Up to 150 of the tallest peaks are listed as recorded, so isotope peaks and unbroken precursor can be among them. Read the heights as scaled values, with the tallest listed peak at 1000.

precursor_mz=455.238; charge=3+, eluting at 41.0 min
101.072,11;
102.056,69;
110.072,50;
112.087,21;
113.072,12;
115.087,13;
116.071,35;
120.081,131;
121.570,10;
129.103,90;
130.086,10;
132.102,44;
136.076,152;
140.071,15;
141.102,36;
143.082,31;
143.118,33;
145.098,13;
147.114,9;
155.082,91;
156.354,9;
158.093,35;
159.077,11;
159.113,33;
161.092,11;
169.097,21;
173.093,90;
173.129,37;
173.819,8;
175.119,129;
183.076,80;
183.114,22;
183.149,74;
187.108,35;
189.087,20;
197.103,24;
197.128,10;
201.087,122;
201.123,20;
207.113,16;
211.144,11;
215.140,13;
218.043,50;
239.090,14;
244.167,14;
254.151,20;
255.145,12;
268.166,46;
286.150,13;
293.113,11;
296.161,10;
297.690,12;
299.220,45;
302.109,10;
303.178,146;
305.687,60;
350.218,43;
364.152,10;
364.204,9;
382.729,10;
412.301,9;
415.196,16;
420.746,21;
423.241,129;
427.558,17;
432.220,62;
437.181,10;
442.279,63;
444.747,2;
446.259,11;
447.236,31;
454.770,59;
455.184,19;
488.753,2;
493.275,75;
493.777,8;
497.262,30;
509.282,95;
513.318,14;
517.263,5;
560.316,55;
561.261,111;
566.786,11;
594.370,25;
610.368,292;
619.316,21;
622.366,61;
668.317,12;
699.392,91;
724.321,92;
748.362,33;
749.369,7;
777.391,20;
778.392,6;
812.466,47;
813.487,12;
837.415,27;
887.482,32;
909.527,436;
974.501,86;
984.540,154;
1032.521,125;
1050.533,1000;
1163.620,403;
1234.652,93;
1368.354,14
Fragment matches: 175.119 y1, 303.178 y2, 432.220 y3, 561.261 y4, 724.321 y5, 837.415 y6, 497.262 y7^2, 1050.533 y8, 1163.620 y9, 1234.652 y10, 201.087 b2, 158.093 y1-17, 286.150 y2-17, 415.196 y3-17, 488.753 y7-17^2, 1032.521 y8-18, 517.263 y8-17^2, 183.076 b2-18, 296.161 b3-18, 509.282 b5-18, 255.145 b5-18^2, 622.366 b6-18, 102.056 a1, 173.093 a2, 293.113 internal YE, 101.072 Imm-Q, 112.087 Imm-R-17, 136.076 Imm-Y
Interpretation: EAIGRIYEEQR [99%]
Share of listed intensity explained: 49% | Cleavages seen: 10 of 10

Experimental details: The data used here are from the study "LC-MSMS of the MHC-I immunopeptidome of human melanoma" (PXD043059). Material from Homo sapiens was analysed. Sample details: extract: MHC class I immunoprecipitated peptides. Which protease was used? None; the peptides were measured undigested. Spectra were acquired on orbitrap.